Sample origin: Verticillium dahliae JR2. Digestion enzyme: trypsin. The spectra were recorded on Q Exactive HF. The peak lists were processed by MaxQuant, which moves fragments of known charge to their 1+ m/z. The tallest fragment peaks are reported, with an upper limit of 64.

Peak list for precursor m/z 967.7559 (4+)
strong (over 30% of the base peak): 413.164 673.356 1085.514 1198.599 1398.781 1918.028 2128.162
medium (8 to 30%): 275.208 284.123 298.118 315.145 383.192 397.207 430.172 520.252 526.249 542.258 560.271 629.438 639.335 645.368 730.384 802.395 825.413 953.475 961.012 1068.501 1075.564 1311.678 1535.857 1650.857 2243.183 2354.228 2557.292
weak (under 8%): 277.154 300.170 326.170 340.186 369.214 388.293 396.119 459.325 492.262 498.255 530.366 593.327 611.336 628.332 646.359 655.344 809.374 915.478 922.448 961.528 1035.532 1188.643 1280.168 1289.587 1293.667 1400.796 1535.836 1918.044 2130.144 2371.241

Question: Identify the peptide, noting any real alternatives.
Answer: YLGPEIPAEDLLWQDPIPAVDHPLIDESDVAALKK - 0.99

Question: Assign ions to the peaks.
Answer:
  275.208 y2 +KK
  388.293 y3 +L
  459.325 y4 +A
  530.366 y5 +A
  629.438 y6 +V
  1075.564 y10
  1188.643 y11 +I
  1398.781 y13 +PL
  1535.836 y14 +H
  1650.857 y15 +D
  1918.028 y18 +PAV
  2128.162 y20 +PI
  2243.183 y21 +D
  2371.241 y22 +Q
  277.154 b2 +YL
  560.271 b5 +GPE
  673.356 b6 +I
  1085.514 b10
  1198.599 b11 +L
  1311.678 b12 +L
  2354.228 y22-NH3
  542.258 b5-H2O
  655.344 b6-H2O
  1293.667 b12-H2O
  284.123 internal GPE
  300.170 internal LW
  315.145 internal WQ
  326.170 internal DPI
  340.186 internal PEI
  383.192 internal PAVD
  397.207 internal LGPE
  413.164 internal PAED
  430.172 internal WQD
  520.252 internal PAVDH
  526.249 internal PAEDL
  593.327 internal PIPAVD
  639.335 internal PAEDLL

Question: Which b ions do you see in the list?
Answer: b2, b5, b6, b10, b11 and b12.

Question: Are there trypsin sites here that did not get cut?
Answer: 1, on the C-terminal side of K34.